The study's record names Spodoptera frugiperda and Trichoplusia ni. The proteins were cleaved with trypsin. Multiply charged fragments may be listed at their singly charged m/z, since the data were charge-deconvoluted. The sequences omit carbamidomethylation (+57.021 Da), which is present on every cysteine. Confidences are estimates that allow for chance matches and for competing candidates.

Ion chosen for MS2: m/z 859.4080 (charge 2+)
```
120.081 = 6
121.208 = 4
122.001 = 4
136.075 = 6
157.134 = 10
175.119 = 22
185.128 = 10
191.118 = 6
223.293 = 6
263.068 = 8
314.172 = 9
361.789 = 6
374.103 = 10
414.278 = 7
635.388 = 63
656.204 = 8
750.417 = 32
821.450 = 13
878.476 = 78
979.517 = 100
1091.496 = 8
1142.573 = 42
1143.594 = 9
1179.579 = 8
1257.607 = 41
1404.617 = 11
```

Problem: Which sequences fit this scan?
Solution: IAEM[+15.9949]DYTGAN[+0.9840]SIFLR (99%)

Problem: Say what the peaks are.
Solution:
m/z 175.119: y1
m/z 635.388: y5
m/z 750.417: y6
m/z 821.450: y7
m/z 878.476: y8
m/z 979.517: y9
m/z 1142.573: y10
m/z 1257.607: y11
m/z 185.128: b2
m/z 314.172: b3
m/z 157.134: a2
m/z 263.068: int M[+15.9949]D
m/z 120.081: Imm-F
m/z 136.075: Imm-Y

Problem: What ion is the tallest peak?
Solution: The peak at m/z 979.517 comes from y9, that is, the last 9 residues (TGANSIFLR), charge 1+.

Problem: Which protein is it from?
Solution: Bystin (LOC118262385, A0A9R0CUB5, Spodoptera frugiperda), residues 316 to 330 (other genes whose proteins hold it: 2).